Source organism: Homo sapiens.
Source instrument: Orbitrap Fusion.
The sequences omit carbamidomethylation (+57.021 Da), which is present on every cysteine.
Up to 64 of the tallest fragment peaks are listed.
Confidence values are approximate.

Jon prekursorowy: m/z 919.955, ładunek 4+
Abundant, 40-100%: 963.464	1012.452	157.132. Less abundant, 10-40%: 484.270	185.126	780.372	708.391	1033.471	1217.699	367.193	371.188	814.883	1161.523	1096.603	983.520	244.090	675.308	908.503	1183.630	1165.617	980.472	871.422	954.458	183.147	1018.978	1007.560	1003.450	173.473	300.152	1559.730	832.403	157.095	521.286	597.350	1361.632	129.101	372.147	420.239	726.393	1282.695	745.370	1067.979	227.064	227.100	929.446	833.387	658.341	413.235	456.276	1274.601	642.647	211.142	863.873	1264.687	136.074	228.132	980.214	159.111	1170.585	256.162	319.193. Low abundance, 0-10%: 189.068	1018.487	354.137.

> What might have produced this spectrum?
ALADLIEKELSVQDQPSLS[Phospho]PTSLQNSSSHTTTAK (almost certain, 99%)

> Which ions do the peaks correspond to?
129.101 -> y1-H2O, 157.132 -> a2, 185.126 -> b2, 228.132 -> VQ internal, 244.090 -> QD internal, 256.162 -> b3, 300.152 -> LAD internal, 319.193 -> y3, 371.188 -> b4, 372.147 -> QDQ internal, 413.235 -> LADL internal, 420.239 -> y4, 456.276 -> a5, 484.270 -> b5, 521.286 -> y5, 597.350 -> b6, 658.341 -> y6, 675.308 -> y19^3, 708.391 -> b7-H2O, 726.393 -> b7, 745.370 -> y7, 780.372 -> y15^2, 814.883 -> y16-H3PO4^2, 832.403 -> y8, 863.873 -> y16^2, 871.422 -> y17-H3PO4^2, 963.464 -> y19-H3PO4^2, 983.520 -> b9, 1003.450 -> y19-H2O^2, 1012.452 -> y19^2, 1033.471 -> y10, 1067.979 -> y20-NH3^2, 1096.603 -> b10, 1161.523 -> y11, 1165.617 -> b11-H2O, 1183.630 -> b11, 1264.687 -> b12-H2O, 1274.601 -> y12, 1282.695 -> b12, 1361.632 -> y13, 1559.730 -> y15

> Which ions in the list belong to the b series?
b2, b3, b4, b5, b6, b7, b9, b10, b11 and b12.

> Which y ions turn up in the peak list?
y3, y4, y5, y6, y7, y8, y10, y11, y12, y13, y15, y16 and y19.

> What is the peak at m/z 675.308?
Ion: y19^3. m/z: 675.308. Corresponds to the last 19 residues (PSLSPTSLQNSSSHTTTAK), charge 3+.